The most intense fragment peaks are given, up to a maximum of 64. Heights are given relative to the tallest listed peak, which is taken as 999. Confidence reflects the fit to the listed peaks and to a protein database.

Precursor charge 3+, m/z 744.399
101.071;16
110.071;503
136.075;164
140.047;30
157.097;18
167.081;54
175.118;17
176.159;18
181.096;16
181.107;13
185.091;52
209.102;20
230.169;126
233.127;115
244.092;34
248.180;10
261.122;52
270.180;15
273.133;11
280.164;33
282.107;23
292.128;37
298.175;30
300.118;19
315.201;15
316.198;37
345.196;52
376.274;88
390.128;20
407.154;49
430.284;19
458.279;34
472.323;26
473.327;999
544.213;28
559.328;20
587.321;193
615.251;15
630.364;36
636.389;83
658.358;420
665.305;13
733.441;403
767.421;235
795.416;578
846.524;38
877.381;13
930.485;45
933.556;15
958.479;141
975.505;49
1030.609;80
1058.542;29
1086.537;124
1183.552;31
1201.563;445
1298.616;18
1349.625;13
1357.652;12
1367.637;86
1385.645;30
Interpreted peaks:
376.27 → y1
473.33 → y2
636.39 → y3
733.44 → y4
846.52 → y5
933.56 → y6
1030.61 → y7
345.20 → b1
458.28 → b2
587.32 → b3
658.36 → b4
795.42 → b5
958.48 → b6
1086.54 → b7
1201.56 → b8
1298.62 → b9
1385.65 → b10
1183.55 → b8-18
1367.64 → b10-18
430.28 → a2
559.33 → a3
630.36 → a4
767.42 → a5
930.49 → a6
1058.54 → a7
1357.65 → a10
157.10 → int PS-28
167.08 → int PS-18
181.11 → int AH-28
185.09 → int PS
209.10 → int AH
233.13 → int PY-28
244.09 → int QD
261.12 → int PY
280.16 → int PSL-18
282.11 → int DPS-18
292.13 → int YQ
298.18 → int PSL
300.12 → int DPS
407.15 → int YQD
544.21 → int HYQD
101.07 → imm Q
110.07 → imm H
136.08 → imm Y
230.17 → intact tag
Rank 1: (tmt)-DIEAHYQDPSLPYPK(tmt)
Reliability: 99%
Modified residues: a TMT 6/10/11-plex tag on the N-terminus and a TMT 6/10/11-plex tag on K15; Molecular formula: C97[13C]8H157N21[15N]2O30; Share of listed intensity explained: 95%; Bond coverage: 14 of 14; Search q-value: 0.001; Organism: Nematostella vectensis; Precursor neutral mass: 2230.175 Da

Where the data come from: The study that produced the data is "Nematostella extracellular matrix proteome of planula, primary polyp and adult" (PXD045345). The origin of the sample is Nematostella vectensis. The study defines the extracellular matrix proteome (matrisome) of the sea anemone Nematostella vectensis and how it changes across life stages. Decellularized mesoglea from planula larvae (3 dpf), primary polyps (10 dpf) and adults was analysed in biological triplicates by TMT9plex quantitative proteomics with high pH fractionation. Conditions of this sample: material: decellularized mesoglea (extracellular matrix). The proteins were cleaved with trypsin. Instrument for these spectra: Q Exactive.